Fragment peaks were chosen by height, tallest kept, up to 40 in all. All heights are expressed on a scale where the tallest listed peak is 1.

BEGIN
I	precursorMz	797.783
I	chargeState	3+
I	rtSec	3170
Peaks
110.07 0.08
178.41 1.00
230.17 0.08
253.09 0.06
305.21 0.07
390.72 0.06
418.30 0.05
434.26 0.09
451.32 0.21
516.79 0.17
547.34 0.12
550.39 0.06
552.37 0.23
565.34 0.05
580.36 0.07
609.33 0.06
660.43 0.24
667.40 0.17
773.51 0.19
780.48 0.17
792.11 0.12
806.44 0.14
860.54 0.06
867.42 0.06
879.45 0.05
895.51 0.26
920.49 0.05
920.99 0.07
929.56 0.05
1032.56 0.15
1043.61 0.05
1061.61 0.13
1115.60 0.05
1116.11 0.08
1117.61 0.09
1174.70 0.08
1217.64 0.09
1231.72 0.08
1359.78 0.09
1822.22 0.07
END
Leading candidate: [TMTpro]-ELILSSNIGQHDLDTK[TMTpro], 0.99
Mods: a TMTpro tag on the N-terminus and a TMTpro tag on K16 | Molecular formula: C92[13C]14H177N23[15N]4O34 | Share of listed intensity explained: 65% | Bond coverage: 14 of 15 | Protein: Translation initiation factor IF-3, mitochondrial (MTIF3, Q9H2K0) | Protein positions: 160-175 | Measured neutral mass: 2390.327 Da | Residues the ladder does not order: S6-N7
Annotation:
  451.32 y1
  552.37 y2
  667.40 y3
  780.48 y4
  895.51 y5
  1032.56 y6
  516.79 y6++
  1217.64 y8
  609.33 y8++
  434.26 b1
  547.34 b2
  660.43 b3
  773.51 b4
  860.54 b5
  1061.61 b7
  1174.70 b8
  1231.72 b9
  1359.78 b10
  806.44 b12++
  920.49 b14++
  929.56 b6-H2O
  1043.61 b7-H2O
  792.11 p-NH3+++
  253.09 int. HD
  110.07 H immonium
  305.21 intact tag
  920.99 b14++ isotope

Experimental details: This sample is of Homo sapiens origin. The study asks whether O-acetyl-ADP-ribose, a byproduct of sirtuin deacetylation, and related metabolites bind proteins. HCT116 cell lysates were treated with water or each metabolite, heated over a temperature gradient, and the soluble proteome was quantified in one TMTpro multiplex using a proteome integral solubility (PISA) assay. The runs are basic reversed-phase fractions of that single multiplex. The sample: strain: HCT116; material: cell lysate; extract: soluble fraction after 48-58 °C heat gradient; multiplexed treatments: water control, O-acetyl-ADP-ribose, ADP-ribose, nicotinamide, NAD, AMP (1 mM each). The sample was digested using trypsin. Mass spectrometer Orbitrap Fusion Lumos, fragmentation HCD.